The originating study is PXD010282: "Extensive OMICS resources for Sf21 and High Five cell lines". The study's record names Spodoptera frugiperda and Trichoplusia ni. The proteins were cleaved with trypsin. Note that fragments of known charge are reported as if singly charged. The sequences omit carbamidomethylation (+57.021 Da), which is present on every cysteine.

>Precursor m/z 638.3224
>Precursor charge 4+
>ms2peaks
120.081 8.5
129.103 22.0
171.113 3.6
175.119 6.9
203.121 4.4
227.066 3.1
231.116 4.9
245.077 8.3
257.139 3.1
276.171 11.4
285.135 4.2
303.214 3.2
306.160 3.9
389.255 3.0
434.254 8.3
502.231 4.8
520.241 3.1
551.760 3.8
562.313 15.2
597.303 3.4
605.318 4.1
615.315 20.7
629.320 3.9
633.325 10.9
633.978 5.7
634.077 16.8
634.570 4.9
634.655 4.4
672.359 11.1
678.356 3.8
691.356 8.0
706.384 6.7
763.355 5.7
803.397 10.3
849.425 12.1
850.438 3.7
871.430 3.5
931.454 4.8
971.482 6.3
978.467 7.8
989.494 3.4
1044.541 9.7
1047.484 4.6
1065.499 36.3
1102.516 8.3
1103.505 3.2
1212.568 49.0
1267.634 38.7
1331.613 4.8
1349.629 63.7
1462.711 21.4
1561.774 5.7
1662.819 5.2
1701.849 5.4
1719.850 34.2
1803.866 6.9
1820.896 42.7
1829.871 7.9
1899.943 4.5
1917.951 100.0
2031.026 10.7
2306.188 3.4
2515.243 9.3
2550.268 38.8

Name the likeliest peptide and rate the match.
EDFKLPTGTVLHFSEGTEQMKR
Confidence: confident, 99%
Alternatives: n/a

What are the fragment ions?
imm. F at 120.081 | y1 at 175.119 | b2-18 at 227.066 | b2 at 245.077 | internal HF-28 at 257.139 | internal FK at 276.171 | internal HF at 285.135 | y2 at 303.214 | internal FKL at 389.255 | y3 at 434.254 | b4-18 at 502.231 | b4 at 520.241 | y4 at 562.313 | b5-18 at 615.315 | b5 at 633.325 | y5 at 691.356 | y7 at 849.425 | b9-18 at 971.482 | y8 at 978.467 | b9 at 989.494 | y9-18 at 1047.484 | y9 at 1065.499 | y10 at 1212.568 | y11-18 at 1331.613 | y11 at 1349.629 | y12 at 1462.711 | y13 at 1561.774 | y14 at 1662.819 | b15 at 1701.849 | y15 at 1719.850 | y16-17 at 1803.866 | y16 at 1820.896 | y17-18 at 1899.943 | y17 at 1917.951 | y18 at 2031.026 | y20 at 2306.188 | prec at 2550.268

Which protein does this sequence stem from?
La protein homolog (LOC113506909, A0A7E5WXI8, Trichoplusia ni), residues 237 to 258.